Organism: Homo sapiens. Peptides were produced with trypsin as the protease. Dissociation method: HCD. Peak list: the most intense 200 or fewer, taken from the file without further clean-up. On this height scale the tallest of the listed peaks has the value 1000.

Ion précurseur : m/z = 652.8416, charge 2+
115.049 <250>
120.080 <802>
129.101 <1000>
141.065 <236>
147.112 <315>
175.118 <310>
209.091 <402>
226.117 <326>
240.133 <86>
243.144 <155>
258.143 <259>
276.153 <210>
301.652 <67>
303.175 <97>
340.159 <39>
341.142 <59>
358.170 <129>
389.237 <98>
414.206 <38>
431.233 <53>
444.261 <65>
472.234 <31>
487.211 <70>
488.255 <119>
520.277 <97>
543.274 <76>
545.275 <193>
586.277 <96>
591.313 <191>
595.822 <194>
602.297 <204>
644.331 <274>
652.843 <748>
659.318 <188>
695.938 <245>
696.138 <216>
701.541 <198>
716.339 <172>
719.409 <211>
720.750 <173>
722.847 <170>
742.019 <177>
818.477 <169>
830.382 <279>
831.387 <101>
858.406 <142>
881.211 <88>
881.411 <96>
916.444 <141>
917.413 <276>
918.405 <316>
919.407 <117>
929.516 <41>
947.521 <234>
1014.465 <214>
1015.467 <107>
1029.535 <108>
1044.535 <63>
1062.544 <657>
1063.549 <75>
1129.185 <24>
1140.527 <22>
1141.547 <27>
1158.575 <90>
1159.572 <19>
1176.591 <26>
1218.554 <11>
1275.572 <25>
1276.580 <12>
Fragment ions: 129.101 -> y1-H2O, 652.843 -> precursor++, 1062.544 -> y9, 226.117 -> b2-NH3, 147.112 -> y1, 644.331 -> precursor-NH3++, 258.143 -> y2-H2O, 947.521 -> y8, 719.409 -> y6, 276.153 -> y2, 595.822 -> y10++, 591.313 -> y5, 818.477 -> y7, 243.144 -> b2, 916.444 -> b8, 358.170 -> b3, 1029.535 -> b9, 389.237 -> y3, 520.277 -> y4, 586.277 -> b5, 1158.575 -> b10, 1063.549 -> y9 isotope, 487.211 -> b4, 444.261 -> internal-KAMI, 1044.535 -> y9-H2O, 341.142 -> b3-NH3, 340.159 -> b3-H2O, 472.234 -> internal-KDEV, 1141.547 -> b10-NH3, 1159.572 -> b10 isotope
Sequence: NKDEVKAMIEK 0.99
Elemental formula: C55H97N15O19S
Calculated mass: 1303.6806 Da
Share of listed intensity explained: 49%
Bonds covered: 10 of 10
Species: Homo sapiens
Observed mass: 1303.669 Da